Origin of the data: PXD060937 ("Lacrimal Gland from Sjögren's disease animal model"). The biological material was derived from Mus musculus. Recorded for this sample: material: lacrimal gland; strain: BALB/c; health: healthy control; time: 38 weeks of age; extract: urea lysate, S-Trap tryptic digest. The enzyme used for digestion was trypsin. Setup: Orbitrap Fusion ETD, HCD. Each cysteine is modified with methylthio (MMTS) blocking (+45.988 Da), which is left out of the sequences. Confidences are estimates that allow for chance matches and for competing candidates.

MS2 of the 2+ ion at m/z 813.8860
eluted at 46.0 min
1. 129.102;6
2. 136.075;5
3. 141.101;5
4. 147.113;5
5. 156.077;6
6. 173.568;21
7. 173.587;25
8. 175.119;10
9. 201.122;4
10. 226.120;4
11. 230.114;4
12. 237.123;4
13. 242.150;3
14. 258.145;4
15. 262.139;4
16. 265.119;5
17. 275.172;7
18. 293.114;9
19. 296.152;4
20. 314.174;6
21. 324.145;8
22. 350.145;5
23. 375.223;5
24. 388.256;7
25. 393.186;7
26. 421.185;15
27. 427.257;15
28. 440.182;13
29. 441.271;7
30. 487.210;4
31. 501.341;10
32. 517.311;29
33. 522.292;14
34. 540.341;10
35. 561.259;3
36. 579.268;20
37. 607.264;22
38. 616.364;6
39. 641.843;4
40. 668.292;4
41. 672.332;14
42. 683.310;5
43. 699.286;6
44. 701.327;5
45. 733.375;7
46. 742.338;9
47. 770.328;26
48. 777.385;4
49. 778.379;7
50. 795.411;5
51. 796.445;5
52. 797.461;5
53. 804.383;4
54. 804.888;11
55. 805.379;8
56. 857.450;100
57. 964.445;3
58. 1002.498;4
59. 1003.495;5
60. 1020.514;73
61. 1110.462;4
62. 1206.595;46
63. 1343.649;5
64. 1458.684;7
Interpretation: APDHWYPQDLQTR [confident]
Formula: C73H103N21O22 | Monoisotopic mass: 1625.7587 Da | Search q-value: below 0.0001 | Observed mass: 1625.757 Da | Residues whose order the peaks leave open: A1-P2, P7-D9, L10-T12
What each peak is:
1. 129.102;6 (unknown)
2. 136.075;5 (imm Y)
3. 141.101;5 (a2)
4. 147.113;5 (unknown)
5. 156.077;6 (unknown)
6. 173.568;21 (unknown)
7. 173.587;25 (unknown)
8. 175.119;10 (y1)
9. 201.122;4 (unknown)
10. 226.120;4 (internal-PQ)
11. 230.114;4 (internal-QT)
12. 237.123;4 (unknown)
13. 242.150;3 (internal-LQ)
14. 258.145;4 (unknown)
15. 262.139;4 (unknown)
16. 265.119;5 (unknown)
17. 275.172;7 (unknown)
18. 293.114;9 (unknown)
19. 296.152;4 (internal-HW-CO)
20. 314.174;6 (unknown)
21. 324.145;8 (internal-HW)
22. 350.145;5 (internal-PDH)
23. 375.223;5 (unknown)
24. 388.256;7 (unknown)
25. 393.186;7 (a4)
26. 421.185;15 (b4)
27. 427.257;15 (unknown)
28. 440.182;13 (unknown)
29. 441.271;7 (unknown)
30. 487.210;4 (internal-HWY)
31. 501.341;10 (unknown)
32. 517.311;29 (y4)
33. 522.292;14 (unknown)
34. 540.341;10 (unknown)
35. 561.259;3 (unknown)
36. 579.268;20 (a5)
37. 607.264;22 (b5)
38. 616.364;6 (unknown)
39. 641.843;4 (unknown)
40. 668.292;4 (unknown)
41. 672.332;14 (y10++)
42. 683.310;5 (unknown)
43. 699.286;6 (internal-PDHWY)
44. 701.327;5 (unknown)
45. 733.375;7 (unknown)
46. 742.338;9 (a6)
47. 770.328;26 (b6)
48. 777.385;4 (unknown)
49. 778.379;7 (unknown)
50. 795.411;5 (unknown)
51. 796.445;5 (unknown)
52. 797.461;5 (unknown)
53. 804.383;4 (unknown)
54. 804.888;11 (parent-H2O++)
55. 805.379;8 (parent-NH3++)
56. 857.450;100 (y7)
57. 964.445;3 (unknown)
58. 1002.498;4 (y8-H2O)
59. 1003.495;5 (y8-NH3)
60. 1020.514;73 (y8)
61. 1110.462;4 (b9)
62. 1206.595;46 (y9)
63. 1343.649;5 (y10)
64. 1458.684;7 (y11)